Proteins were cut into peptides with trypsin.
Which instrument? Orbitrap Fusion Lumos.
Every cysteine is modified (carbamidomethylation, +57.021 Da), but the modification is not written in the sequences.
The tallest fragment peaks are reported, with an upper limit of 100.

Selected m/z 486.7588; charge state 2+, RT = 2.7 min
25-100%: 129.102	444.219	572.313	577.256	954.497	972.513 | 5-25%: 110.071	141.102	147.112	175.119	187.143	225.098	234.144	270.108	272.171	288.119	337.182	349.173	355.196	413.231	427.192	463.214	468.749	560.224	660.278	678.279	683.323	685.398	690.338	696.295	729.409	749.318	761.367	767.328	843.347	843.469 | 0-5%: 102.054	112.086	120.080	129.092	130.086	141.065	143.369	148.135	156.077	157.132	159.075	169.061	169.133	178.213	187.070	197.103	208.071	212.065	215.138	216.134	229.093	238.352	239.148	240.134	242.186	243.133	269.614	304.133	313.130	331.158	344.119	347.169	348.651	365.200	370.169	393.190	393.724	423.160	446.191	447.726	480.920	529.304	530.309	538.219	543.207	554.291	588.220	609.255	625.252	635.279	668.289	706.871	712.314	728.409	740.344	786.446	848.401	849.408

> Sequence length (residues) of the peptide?
Its length is 9 residues.

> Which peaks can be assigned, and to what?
{"y1+ +R": 175.119, "y3+ +GD": 347.169, "y4+ +P": 444.219, "y5+ +K": 572.313, "y6+ +I": 685.398, "y7+ +T": 786.446, "y7++": 393.724, "y8+ +G": 843.469, "b2+ +EG": 187.070, "b3+ +T": 288.119, "b5+ +IK": 529.304, "y4-NH3+": 427.192, "y8-H2O++": 413.231, "b2-H2O+": 169.061, "b3-H2O+": 270.108, "a1+": 102.054, "a2+": 159.075, "precursor+": 972.513, "R-NH3 immonium": 112.086}

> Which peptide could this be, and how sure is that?
EGTIKPGDR (very high)

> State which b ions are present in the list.
b2, b3 and b5.

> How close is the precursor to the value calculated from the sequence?
Referenced to the computed m/z of 486.7591, the error is -0.6 ppm.

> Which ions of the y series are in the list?
y1, y3, y4, y5, y6, y7 and y8.

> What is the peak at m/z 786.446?
m/z 786.446 represents y7+, namely the last 7 residues (TIKPGDR), charge 1+.